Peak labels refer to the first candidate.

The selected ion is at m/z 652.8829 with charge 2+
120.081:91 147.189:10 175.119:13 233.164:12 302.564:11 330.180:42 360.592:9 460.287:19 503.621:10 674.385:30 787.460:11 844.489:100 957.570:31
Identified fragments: 175.119 (y1), 460.287 (y4), 674.385 (y6), 787.460 (y7), 844.489 (y8), 957.570 (y9), 330.180 (b3-H2O), 120.081 (imm. F)
Candidates:
1. LSFLGIVDTIAR 99%
Mass error: +1.0 ppm | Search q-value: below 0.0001 | Precursor neutral mass: 1303.751 Da

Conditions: The biological source of the sample is Microbacterium sp. Recorded for this sample: strain: Viu2A. Proteins were digested with trypsin. Recorded on Q Exactive HF.